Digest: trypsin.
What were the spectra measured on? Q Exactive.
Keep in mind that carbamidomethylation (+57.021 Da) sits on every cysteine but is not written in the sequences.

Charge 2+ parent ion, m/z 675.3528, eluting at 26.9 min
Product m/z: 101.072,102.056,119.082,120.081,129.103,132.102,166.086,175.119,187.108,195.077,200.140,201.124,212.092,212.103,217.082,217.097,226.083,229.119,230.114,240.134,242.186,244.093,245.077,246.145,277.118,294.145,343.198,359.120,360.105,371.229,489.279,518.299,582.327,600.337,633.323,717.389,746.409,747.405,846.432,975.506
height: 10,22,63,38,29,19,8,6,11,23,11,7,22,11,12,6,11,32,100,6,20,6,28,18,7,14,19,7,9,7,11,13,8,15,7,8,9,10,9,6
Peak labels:
ion	m/z
b2	230.114
imm. F	120.081
y2-NH3	229.119
internal DE	245.077
imm. E	102.056
internal LK	242.186
y1	132.102
b3	343.198
y2	246.145
b5	600.337
internal LKEF	518.299
internal DE-CO	217.082
internal EN-H2O	226.083
b2-H2O	212.103
b6	747.405
imm. Q	101.072
b5-H2O	582.327
internal LKE	371.229
internal DEN	359.120
internal EF	277.118
internal EN	244.093
Candidate peptides: {"TQLKEFLDENI": "very high"}
Modified residues: none | Chemical formula: C60H96N14O21 | Monoisotopic mass: 1348.6874 Da | Precursor mass error: +2.7 ppm | Bonds covered: 6 of 10 | Observed mass: 1348.691 Da | Stretches of unproven order: T1-Q2, K4-E5, L7-E9